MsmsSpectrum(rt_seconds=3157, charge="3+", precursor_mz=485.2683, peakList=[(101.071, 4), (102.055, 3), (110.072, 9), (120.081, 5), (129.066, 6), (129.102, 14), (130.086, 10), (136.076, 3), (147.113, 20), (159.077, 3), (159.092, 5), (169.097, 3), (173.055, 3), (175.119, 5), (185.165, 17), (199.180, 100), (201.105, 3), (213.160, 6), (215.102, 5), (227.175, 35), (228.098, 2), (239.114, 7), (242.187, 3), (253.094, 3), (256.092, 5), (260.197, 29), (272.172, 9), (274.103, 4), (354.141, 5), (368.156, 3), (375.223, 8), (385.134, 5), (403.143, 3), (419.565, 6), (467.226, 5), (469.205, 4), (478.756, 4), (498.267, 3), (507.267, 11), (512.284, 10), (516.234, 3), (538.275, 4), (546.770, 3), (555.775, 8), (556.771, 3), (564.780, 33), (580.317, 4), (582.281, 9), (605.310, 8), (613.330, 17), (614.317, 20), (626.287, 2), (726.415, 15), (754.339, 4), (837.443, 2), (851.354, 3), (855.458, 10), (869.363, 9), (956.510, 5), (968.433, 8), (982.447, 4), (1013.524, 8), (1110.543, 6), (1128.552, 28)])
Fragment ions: 147.11 [y(1)]; 260.20 [y(2)]; 375.22 [y(3)]; 512.28 [y(4)]; 613.33 [y(5)]; 726.42 [y(6)]; 855.46 [y(7)]; 956.51 [y(8)]; 478.76 [y(8)²⁺]; 1013.52 [y(9)]; 507.27 [y(9)²⁺]; 1128.55 [y(10)]; 564.78 [y(10)²⁺]; 614.32 [y(11)²⁺]; 227.18 [b(2)]; 129.10 [y(1)-H2O]; 130.09 [y(1)-NH3]; 242.19 [y(2)-H2O]; 837.44 [y(7)-H2O]; 1110.54 [y(10)-H2O]; 555.78 [y(10)-H2O²⁺]; 605.31 [y(11)-H2O²⁺]; 199.18 [a(2)]; 159.08 [internal GT]; 173.06 [internal DG]; 185.17 [internal IV-CO]; 213.16 [internal IV]; 215.10 [internal VD]; 239.11 [internal TH]; 253.09 [internal HD]; 256.09 [internal DGT-H2O]; 274.10 [internal DGT]; 354.14 [internal THD]; 403.14 [internal DGTE]; 467.23 [internal LTHD]; 102.06 [Imm-E]; 110.07 [Imm-H]
Peptide matches: {"IIVDGTELTHDLK": "near certain, 99%"}
Mods: none
Calculated monoisotopic mass: 1452.7824 Da
Error: +0.5 ppm
Intensity explained: 79%
Bonds covered: 11 of 12
Protein: L-aspartate ABC transporter ATP-binding protein / L-glutamine ABC transporter ATP-binding protein / L-glutamate ABC transporter ATP-binding protein / L-asparagine ABC transporter ATP-binding protein (Pden_0796, A1B064)
Position in protein: 73-85

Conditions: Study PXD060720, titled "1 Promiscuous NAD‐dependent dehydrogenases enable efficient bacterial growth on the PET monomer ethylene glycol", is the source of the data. The material is from Paracoccus denitrificans SD1. Experimental condition: material: cells. The sample was digested using trypsin. Acquisition: HCD on Orbitrap Exploris 480.